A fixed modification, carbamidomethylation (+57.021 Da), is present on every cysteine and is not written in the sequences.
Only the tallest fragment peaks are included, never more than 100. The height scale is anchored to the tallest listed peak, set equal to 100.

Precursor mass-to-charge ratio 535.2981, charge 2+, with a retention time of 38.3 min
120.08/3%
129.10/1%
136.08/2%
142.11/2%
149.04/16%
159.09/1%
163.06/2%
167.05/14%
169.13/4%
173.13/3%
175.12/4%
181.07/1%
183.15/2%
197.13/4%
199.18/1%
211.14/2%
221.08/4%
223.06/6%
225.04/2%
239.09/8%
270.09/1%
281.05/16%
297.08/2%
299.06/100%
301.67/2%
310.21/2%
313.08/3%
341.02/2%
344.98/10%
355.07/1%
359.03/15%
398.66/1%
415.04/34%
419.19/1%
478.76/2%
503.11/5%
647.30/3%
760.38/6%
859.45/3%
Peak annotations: 175.12 [y(1)] | 183.15 [a(2)] | 211.14 [b(2)] | 310.21 [b(3)] | 419.19 [y(3)] | 478.76 [y(8)²⁺] | 647.30 [y(5)] | 760.38 [y(6)] | 859.45 [y(7)]
Assignment: LPVLLDEDR (prob. 90%)
Modified residues: none | Monoisotopic mass: 1068.5815 Da | Error: +0.1 ppm | Explained intensity: 8% | Cleavages seen: 6 of 8 | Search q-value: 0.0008 | Source protein: Mucin-2 (Fcgbpl1, E9PVG8) | Taxon: Mus musculus | Observed mass: 1068.582 Da | Residues whose order the peaks leave open: L5-D6, E7-D8

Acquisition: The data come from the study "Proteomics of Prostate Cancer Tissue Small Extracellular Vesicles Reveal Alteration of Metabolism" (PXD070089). Sample source (organism): Mus musculus. The protease used was trypsin. Data were collected with HCD fragmentation on Q Exactive HF.